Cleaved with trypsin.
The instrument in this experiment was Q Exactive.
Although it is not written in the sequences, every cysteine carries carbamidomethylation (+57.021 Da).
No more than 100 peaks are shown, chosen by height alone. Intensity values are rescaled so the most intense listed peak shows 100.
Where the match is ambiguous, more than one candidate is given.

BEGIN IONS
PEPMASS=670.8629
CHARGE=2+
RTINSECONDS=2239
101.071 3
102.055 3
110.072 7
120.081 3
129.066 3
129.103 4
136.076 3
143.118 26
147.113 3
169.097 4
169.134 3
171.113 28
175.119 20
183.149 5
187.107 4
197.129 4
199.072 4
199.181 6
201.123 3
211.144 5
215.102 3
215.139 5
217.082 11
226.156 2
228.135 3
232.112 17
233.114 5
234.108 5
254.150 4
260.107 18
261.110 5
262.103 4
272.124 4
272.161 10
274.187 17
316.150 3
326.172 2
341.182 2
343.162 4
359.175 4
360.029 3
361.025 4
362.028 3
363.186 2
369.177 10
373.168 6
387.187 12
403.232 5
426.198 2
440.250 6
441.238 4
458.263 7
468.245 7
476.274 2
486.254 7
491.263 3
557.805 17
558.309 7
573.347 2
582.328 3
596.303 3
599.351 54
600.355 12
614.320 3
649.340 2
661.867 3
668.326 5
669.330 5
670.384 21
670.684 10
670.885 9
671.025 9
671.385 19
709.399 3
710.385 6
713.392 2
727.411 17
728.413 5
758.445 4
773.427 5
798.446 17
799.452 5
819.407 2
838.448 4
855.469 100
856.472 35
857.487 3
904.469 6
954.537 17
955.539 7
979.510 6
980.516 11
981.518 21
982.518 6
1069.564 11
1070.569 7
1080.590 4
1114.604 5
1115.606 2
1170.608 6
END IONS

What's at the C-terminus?
R = arginine.

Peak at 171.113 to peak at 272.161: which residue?
The difference is 101.048, which corresponds to threonine (T), residue mass 101.048.

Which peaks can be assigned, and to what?
m/z 175.119: y1 +R
m/z 274.187: y2 +V
m/z 403.232: y3 +E
m/z 599.351: y5 +PV
m/z 727.411: y6 +Q
m/z 798.446: y7 +A
m/z 855.469: y8 +G
m/z 954.537: y9 +V
m/z 1069.564: y10 +D
m/z 1170.608: y11 +T
m/z 171.113: b2 +GL
m/z 272.161: b3 +T
m/z 387.187: b4 +D
m/z 486.254: b5 +V
m/z 614.320: b7 +GA
m/z 582.328: y5-17
m/z 709.399: y6-18
m/z 710.385: y6-17
m/z 838.448: y8-17
m/z 254.150: b3-18
m/z 369.177: b4-18
m/z 468.245: b5-18
m/z 596.303: b7-18
m/z 143.118: a2
m/z 458.263: a5
m/z 129.066: int. GA
m/z 169.134: int. PV-28
m/z 187.107: int. DV-28
m/z 197.129: int. PV
m/z 199.072: int. TD-18
m/z 215.102: int. DV
m/z 215.139: int. LT
m/z 217.082: int. TD
m/z 228.135: int. VGA
m/z 272.124: int. DVG
m/z 316.150: int. TDV
m/z 326.172: int. PVE
m/z 343.162: int. DVGA
m/z 101.071: Q immonium
m/z 102.055: E immonium
m/z 600.355: y5 M+1
m/z 728.413: y6 M+1
m/z 799.452: y7 M+1
m/z 856.472: y8 M+1
m/z 955.539: y9 M+1
m/z 1070.569: y10 M+1

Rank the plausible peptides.
GLTDVGAQPVEVR, probability 0.99

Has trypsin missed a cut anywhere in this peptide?
None.

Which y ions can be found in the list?
y1, y2, y3, y5, y6, y7, y8, y9, y10 and y11.